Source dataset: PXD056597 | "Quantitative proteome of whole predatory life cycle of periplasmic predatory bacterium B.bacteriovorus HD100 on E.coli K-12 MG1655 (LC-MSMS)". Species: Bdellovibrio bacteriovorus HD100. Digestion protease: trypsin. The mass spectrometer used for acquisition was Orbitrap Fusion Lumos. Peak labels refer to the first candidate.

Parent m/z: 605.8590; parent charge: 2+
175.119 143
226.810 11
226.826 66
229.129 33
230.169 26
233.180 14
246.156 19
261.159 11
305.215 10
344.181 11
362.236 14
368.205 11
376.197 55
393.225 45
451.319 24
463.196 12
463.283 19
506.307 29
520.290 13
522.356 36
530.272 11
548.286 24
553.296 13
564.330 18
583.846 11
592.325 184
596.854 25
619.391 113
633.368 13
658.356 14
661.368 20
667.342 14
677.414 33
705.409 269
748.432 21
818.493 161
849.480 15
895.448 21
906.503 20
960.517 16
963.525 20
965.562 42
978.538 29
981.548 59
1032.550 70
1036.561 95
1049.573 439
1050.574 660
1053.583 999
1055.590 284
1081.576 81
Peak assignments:
| m/z | ion |
|---|---|
| 175.119 | y1 |
| 246.156 | y2 |
| 393.225 | y3 |
| 506.307 | y4 |
| 619.391 | y5 |
| 748.432 | y6 |
| 849.480 | y7 |
| 362.236 | b1 |
| 463.283 | b2 |
| 592.325 | b3 |
| 705.409 | b4 |
| 818.493 | b5 |
| 965.562 | b6 |
| 229.129 | y2-NH3 |
| 376.197 | y3-NH3 |
| 564.330 | a3 |
| 677.414 | a4 |
| 596.854 | p-H2O^2 |
| 344.181 | int. TEI |
| 305.215 | whole tag |
Proposed sequence: [TMTpro]-GTEIIFAR [fairly confident]
Formula: C49[13C]7H92N12[15N]2O15
Theoretical neutral mass: 1209.7042 Da
Mass error: -0.6 ppm
Intensity explained: 29%
Bond coverage: 7 of 7
Protein: Uncharacterized protein (Bd3355, Q6MI24)
Protein positions: 115-122
Taxon: Bdellovibrio bacteriovorus
Observed mass: 1209.703 Da